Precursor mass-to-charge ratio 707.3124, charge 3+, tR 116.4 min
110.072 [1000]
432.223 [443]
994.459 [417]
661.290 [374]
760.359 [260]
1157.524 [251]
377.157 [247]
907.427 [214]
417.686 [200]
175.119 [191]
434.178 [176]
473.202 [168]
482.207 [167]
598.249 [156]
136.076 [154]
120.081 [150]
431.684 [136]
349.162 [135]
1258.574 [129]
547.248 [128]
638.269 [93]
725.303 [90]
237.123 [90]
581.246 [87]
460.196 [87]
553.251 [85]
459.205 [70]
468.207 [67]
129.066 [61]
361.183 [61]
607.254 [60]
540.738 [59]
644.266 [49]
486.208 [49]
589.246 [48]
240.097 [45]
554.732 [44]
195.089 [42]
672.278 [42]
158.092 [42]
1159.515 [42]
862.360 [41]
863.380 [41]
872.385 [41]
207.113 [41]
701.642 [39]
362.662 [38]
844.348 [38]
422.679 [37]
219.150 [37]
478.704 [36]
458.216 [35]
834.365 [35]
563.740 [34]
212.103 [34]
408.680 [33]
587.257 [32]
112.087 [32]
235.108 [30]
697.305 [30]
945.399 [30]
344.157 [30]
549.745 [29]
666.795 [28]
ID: (pyro)-QQHGFGSHTYSFVNDAGER (99%)
Monoisotopic mass: 2118.9144 Da
Precursor mass error: +0.5 ppm
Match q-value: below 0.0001
Source protein: Catalase (katA, P0A324)
Fragment matches: imm(H) at 110.072 | imm(R-NH3) at 112.087 | imm(F) at 120.081 | internal AG at 129.066 | imm(Y) at 136.076 | y1-NH3 at 158.092 | y1 at 175.119 | internal HG at 195.089 | internal SF-CO at 207.113 | a2 at 212.103 | internal SF at 235.108 | b2 at 240.097 | y3-NH3 at 344.157 | a3 at 349.162 | y3 at 361.183 | b3 at 377.157 | b8-H2O++ at 422.679 | b8++ at 431.684 | y4 at 432.223 | b4 at 434.178 | b9-H2O++ at 473.202 | b9++ at 482.207 | y5 at 547.248 | a5 at 553.251 | b10-H2O++ at 554.732 | b10++ at 563.740 | b5 at 581.246 | b11-H2O++ at 598.249 | b11++ at 607.254 | b6 at 638.269 | y6-NH3 at 644.266 | y6 at 661.290 | b12-NH3++ at 672.278 | a7 at 697.305 | precursor-NH3+++ at 701.642 | b7 at 725.303 | y7 at 760.359 | a8 at 834.365 | b8-H2O at 844.348 | b8 at 862.360 | y16-H2O++ at 863.380 | y16++ at 872.385 | y8 at 907.427 | b9-H2O at 945.399 | y9 at 994.459 | y10 at 1157.524 | y11 at 1258.574

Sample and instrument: The material is from Bordetella bronchiseptica. The sample: material: cells; medium: Stainer-Scholte medium. Digest: trypsin. Measured on Q Exactive.